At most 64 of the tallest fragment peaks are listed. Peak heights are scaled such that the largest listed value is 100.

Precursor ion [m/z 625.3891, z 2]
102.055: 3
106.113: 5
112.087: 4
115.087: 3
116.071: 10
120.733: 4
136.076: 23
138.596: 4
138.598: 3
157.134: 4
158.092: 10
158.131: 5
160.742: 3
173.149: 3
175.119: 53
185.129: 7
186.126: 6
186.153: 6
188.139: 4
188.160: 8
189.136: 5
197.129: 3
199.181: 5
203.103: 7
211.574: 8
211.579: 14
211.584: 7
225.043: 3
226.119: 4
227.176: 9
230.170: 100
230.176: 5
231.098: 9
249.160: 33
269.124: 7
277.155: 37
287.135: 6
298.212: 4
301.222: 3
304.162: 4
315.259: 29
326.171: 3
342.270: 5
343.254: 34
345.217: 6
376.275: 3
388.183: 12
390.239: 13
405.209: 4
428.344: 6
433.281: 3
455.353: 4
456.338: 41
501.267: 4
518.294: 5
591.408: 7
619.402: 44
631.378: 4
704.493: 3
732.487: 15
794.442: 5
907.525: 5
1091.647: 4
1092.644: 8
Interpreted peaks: 175.12 -> y1, 304.16 -> y2, 405.21 -> y3, 518.29 -> y4, 631.38 -> y5, 794.44 -> y6, 907.53 -> y7, 343.25 -> b1, 456.34 -> b2, 619.40 -> b3, 732.49 -> b4, 158.09 -> y1-NH3, 287.14 -> y2-NH3, 388.18 -> y3-NH3, 501.27 -> y4-NH3, 315.26 -> a1, 428.34 -> a2, 591.41 -> a3, 704.49 -> a4, 199.18 -> internal-IL-CO, 203.10 -> internal-TE-CO, 227.18 -> internal-IL, 231.10 -> internal-TE, 249.16 -> internal-IY-CO, 277.16 -> internal-IY, 390.24 -> internal-IYI, 102.06 -> E immonium, 112.09 -> R-NH3 immonium, 136.08 -> Y immonium, 230.17 -> intact tag
ID: (+229.16)-IIYILTER
Certainty: 99%
Theoretical neutral mass: 1248.7645 Da
Precursor mass error: -0.7 ppm
Protein match: Symplekin (Sym, Q8MSU4)
Position in protein: 858-865
Measured neutral mass: 1248.764 Da
Residues whose order the peaks leave open: none

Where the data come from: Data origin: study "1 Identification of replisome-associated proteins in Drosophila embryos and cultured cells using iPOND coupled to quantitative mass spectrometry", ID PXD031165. Organism of origin: Drosophila melanogaster. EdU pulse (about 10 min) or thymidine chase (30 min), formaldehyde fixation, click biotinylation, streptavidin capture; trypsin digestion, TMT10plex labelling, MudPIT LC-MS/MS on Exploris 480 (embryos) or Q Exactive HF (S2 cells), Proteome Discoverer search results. Conditions of this sample: material: whole embryos; time: 3-5 h after egg laying (post-MZT); extract: iPOND streptavidin pull-down of EdU-labelled nascent chromatin; multiplexed conditions: EdU pulse and thymidine chase replicates. Enzymatic digestion was performed using trypsin. The peptide ions were fragmented by HCD.